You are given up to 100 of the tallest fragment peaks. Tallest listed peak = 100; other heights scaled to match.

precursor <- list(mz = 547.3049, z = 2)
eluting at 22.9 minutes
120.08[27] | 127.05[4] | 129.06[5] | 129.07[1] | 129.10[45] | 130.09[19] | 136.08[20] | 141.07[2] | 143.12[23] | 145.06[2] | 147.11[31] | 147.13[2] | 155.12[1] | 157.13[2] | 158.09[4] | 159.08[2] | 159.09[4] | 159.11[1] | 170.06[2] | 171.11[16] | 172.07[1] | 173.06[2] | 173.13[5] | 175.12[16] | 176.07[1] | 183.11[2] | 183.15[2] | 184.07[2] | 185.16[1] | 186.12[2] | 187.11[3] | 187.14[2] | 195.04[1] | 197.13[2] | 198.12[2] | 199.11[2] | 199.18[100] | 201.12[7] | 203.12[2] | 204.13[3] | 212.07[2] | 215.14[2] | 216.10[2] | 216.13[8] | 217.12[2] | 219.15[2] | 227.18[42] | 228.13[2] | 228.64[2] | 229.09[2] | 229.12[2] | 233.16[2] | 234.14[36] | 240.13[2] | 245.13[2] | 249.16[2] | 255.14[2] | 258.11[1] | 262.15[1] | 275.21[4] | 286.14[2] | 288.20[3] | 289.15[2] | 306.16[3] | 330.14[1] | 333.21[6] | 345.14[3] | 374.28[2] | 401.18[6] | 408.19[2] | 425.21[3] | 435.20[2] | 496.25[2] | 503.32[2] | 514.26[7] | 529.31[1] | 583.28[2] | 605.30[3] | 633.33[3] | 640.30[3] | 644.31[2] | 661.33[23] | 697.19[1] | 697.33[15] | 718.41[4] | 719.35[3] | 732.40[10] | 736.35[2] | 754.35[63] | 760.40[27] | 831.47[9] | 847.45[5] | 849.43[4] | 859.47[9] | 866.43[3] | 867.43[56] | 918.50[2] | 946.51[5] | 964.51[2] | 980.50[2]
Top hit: LIVGGASAYSR (fairly confident)
Mods: none
Elemental formula: C48H80N14O15
Monoisotopic mass: 1092.5928 Da
Mass error: +2.3 ppm
Intensity explained: 32%
Backbone bonds with an ion: 6 of 10
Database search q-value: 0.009
Peaks accounted for: 136.08 [Y immonium], 158.09 [y1-NH3], 175.12 [y1], 199.18 [a2], 216.10 [int(GAS)], 227.18 [b2], 245.13 [y2-NH3], 262.15 [y2], 408.19 [y3-NH3], 425.21 [y3], 496.25 [y4], 583.28 [y5], 867.43 [y9]

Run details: Enzymatic digestion was performed using trypsin. Measured on Q Exactive HF (HCD).